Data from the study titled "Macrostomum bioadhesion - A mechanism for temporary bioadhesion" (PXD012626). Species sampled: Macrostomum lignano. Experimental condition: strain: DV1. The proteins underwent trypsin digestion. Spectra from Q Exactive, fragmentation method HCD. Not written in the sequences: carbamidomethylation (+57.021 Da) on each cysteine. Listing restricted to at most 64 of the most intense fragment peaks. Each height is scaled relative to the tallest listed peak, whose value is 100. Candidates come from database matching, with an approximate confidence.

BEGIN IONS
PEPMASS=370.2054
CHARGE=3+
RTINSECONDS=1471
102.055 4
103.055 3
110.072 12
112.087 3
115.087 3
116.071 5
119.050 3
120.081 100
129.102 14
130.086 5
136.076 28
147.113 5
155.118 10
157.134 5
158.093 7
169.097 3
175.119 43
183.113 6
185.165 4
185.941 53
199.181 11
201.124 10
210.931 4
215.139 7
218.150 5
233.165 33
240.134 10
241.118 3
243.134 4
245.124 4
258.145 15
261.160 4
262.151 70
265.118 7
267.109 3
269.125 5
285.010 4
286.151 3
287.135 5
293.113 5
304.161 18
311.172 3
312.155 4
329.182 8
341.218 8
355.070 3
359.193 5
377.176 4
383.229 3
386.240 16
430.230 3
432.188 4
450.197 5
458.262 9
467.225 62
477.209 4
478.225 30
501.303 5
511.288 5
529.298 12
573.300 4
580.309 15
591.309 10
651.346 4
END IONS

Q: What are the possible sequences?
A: KETVAIYER (99%)

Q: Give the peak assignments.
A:
- imm(E), 102.055
- imm(R-NH3), 112.087
- imm(Y), 136.076
- y1-NH3+, 158.093
- y1+, 175.119
- b2-H2O+, 240.134
- b2-NH3+, 241.118
- b2+, 258.145
- y2-H2O+, 286.151
- y2-NH3+, 287.135
- y2+, 304.161
- b3+, 359.193
- y3-NH3+, 450.197
- b4+, 458.262
- y3+, 467.225
- a5+, 501.303
- b5-H2O+, 511.288
- b5+, 529.298
- y4+, 580.309
- y5+, 651.346